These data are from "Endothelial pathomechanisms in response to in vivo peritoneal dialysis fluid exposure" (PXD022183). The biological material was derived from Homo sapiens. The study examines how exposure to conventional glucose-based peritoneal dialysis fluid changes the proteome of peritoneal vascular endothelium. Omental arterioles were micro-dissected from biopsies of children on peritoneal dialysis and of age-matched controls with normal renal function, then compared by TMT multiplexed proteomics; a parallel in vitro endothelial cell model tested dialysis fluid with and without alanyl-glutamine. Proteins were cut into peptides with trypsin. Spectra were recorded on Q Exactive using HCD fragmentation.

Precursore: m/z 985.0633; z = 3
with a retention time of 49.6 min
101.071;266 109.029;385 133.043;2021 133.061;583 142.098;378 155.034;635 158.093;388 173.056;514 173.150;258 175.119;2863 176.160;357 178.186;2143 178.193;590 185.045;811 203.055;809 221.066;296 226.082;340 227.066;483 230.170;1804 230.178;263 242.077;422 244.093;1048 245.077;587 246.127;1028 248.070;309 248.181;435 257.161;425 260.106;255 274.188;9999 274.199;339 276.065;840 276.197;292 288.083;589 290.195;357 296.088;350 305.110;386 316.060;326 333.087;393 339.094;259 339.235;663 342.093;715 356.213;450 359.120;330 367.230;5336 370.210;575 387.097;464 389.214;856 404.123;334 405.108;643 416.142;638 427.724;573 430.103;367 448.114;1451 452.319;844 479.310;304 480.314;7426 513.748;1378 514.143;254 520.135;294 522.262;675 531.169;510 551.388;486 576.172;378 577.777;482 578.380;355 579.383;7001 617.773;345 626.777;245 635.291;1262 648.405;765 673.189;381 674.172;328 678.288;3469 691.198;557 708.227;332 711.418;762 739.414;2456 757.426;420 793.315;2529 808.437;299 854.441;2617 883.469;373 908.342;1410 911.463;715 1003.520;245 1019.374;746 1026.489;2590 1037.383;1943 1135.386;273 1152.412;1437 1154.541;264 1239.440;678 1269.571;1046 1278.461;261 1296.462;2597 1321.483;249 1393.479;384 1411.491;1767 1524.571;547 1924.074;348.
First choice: (tmt)-HLVC(cam)N(deam)GDQDC(cam)LDGSDEDDC(cam)EDVR
Confidence in the match: confident, 99%
Formula: C111[13C]4H178N33[15N]O51S3 | Error: +1.1 ppm | Cleavages seen: 21 of 22 | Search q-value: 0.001 | Source protein: Complement component C8 alpha chain (C8A, P07357) | Position in protein: 112-134
Assigned peaks: 101.07 (immonium Q) | 133.04 (immonium C(cam)) | 158.09 (y1-NH3) | 173.06 (int. N(deam)G) | 175.12 (y1) | 227.07 (int. DE-H2O) | 230.17 (cleaved tag) | 244.09 (int. DQ) | 245.08 (int. DE) | 248.07 (int. C(cam)N(deam)-CO) | 257.16 (y2-NH3) | 260.11 (int. VC(cam)) | 274.19 (y2) | 276.07 (int. C(cam)N(deam)) | 288.08 (int. N(deam)GD) | 290.20 (b3^2) | 333.09 (int. C(cam)N(deam)G) | 339.24 (a1) | 359.12 (int. DQD) | 367.23 (b1) | 370.21 (b4^2) | 387.10 (int. DC(cam)E-H2O) | 389.21 (y3) | 404.12 (int. QDC(cam)) | 405.11 (int. DC(cam)E) | 416.14 (int. N(deam)GDQ) | 427.72 (b5^2) | 448.11 (int. C(cam)N(deam)GD) | 452.32 (a2) | 480.31 (b2) | 513.75 (b7^2) | 520.14 (int. EDDC(cam)) | 551.39 (a3) | 577.78 (b8^2) | 579.38 (b3) | 626.78 (b9-NH3^2) | 635.29 (b9^2) | 678.29 (y5) | 711.42 (a4) | 739.41 (b4) | 793.32 (y6) | 854.44 (b5) | 883.47 (a6) | 908.34 (y7) | 911.46 (b6) | 1019.37 (y8-H2O) | 1026.49 (b7) | 1037.38 (y8) | 1135.39 (y9-NH3) | 1152.41 (y9) | 1154.54 (b8) | 1239.44 (y10) | 1269.57 (b9) | 1278.46 (y11-H2O) | 1296.46 (y11) | 1393.48 (y12-H2O) | 1411.49 (y12) | 1524.57 (y13)